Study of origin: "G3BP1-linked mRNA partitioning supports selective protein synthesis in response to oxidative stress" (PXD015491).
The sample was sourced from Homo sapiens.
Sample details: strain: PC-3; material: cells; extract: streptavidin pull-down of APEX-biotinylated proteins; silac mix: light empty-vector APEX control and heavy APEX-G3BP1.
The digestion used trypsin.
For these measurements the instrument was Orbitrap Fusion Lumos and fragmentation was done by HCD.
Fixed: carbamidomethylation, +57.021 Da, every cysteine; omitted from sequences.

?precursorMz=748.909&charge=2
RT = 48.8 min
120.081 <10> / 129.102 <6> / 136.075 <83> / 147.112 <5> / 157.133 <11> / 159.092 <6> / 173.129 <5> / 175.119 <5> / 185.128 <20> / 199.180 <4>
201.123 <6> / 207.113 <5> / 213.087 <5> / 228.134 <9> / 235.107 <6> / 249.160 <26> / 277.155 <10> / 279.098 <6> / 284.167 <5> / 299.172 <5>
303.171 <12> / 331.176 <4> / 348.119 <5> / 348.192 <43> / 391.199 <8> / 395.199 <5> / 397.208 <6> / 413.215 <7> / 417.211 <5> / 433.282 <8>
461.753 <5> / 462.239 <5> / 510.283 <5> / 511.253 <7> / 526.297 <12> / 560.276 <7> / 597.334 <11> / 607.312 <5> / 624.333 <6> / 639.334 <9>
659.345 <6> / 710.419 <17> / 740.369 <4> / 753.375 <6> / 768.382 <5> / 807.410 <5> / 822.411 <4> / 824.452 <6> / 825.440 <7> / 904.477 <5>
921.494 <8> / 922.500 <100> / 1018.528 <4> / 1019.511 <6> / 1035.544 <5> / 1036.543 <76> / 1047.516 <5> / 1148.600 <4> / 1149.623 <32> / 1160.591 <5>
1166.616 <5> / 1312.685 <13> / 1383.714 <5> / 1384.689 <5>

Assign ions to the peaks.
284.167: y2 +EK(+8) | 413.215: y3 +E | 526.297: y4 +L | 597.334: y5 +A | 710.419: y6 +L | 825.440: y7 +D | 922.500: y8 +P | 461.753: y8(2+) | 1036.543: y9 +N | 1149.623: y10 +I | 1312.685: y11 +Y | 1383.714: y12 +A | 185.128: b2 +LA | 348.192: b3 +Y | 395.199: y3-H2O | 904.477: y8-H2O | 1018.528: y9-H2O | 1019.511: y9-NH3 | 157.133: a2 | 207.113: AY-CO internal | 213.087: PD internal | 228.134: IN internal | 235.107: AY internal | 249.160: YI-CO internal | 277.155: YI internal | 391.199: YIN internal | 397.208: PDLA internal | 462.239: AYIN internal | 639.334: PDLALE internal | 136.075: imm. Y

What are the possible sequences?
LAYINPDLALEEK(+8) - 99%

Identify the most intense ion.
The annotation at m/z 922.500 is y8, which stands for the last 8 residues (PDLALEEK), charge 1+.

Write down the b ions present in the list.
b2 and b3.

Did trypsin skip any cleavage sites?
Missed cleavages: none.

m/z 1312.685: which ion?
At m/z 1312.685 the ion is y11, which denotes the last 11 residues (YINPDLALEEK), charge 1+.